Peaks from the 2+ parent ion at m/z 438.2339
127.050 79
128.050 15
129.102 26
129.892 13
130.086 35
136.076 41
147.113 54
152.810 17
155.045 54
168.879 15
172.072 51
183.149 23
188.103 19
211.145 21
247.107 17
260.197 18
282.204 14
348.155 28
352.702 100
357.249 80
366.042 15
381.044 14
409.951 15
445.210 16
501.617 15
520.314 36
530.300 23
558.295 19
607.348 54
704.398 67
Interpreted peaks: 147.113 is y1 +K | 260.197 is y2 +I | 357.249 is y3 +P | 520.314 is y4 +Y | 607.348 is y5 +S | 704.398 is y6 +P | 352.702 is y6++ | 172.072 is b2 +GN | 129.102 is y1-H2O | 130.086 is y1-NH3 | 155.045 is b2-NH3 | 183.149 is PI-CO internal | 211.145 is PI internal | 348.155 is PSY internal | 445.210 is PSYP internal | 558.295 is PSYPI internal | 136.076 is Y immonium
Match: GNPSYPIK
Confidence: very high, 99%
PTMs: none
Monoisotopic mass: 874.4549 Da
Intensity explained: 73%
Bond coverage: 6 of 7
Source protein: T-complex protein 1 subunit alpha (LOC113496858, A0A7E5VV65)
Organism: Trichoplusia ni
Neutral mass: 874.453 Da

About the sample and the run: The sample analysed here came from Trichoplusia ni. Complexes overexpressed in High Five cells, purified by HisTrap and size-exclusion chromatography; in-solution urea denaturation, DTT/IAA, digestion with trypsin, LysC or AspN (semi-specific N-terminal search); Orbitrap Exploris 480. The peptides result from digestion with trypsin. Data were collected with HCD fragmentation on Orbitrap Exploris 480.